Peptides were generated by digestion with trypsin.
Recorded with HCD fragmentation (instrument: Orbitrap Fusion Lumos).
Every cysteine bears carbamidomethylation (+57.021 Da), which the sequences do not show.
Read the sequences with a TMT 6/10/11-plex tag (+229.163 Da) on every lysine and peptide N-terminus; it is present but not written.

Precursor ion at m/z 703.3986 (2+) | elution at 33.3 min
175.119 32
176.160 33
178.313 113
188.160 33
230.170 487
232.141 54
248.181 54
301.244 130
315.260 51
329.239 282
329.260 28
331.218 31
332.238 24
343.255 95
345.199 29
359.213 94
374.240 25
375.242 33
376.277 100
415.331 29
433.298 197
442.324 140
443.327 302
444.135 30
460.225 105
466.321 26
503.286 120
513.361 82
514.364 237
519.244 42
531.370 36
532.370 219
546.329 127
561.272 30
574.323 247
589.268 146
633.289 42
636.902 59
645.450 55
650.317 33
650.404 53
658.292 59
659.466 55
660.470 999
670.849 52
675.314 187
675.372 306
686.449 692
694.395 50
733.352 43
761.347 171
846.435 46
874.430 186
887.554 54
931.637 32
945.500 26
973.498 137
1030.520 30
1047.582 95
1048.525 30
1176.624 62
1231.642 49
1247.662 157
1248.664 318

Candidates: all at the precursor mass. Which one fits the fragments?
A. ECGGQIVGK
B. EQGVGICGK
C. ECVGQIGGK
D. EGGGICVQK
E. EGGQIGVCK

It's A: ECGGQIVGK. A count of matched b and y ions gives 13 for A, 6 for B, 8 for C, 4 for D and 4 for E.

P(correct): 99%
Peak annotations:
376.277	y1
433.298	y2
532.370	y3
645.450	y4
887.554	y7
1047.582	y8
359.213	b1
519.244	b2
633.289	b4
761.347	b5
874.430	b6
973.498	b7
1030.520	b8
331.218	a1
733.352	a5
846.435	a6
945.500	a7
694.395	prec-H2O^2+
230.170	whole tag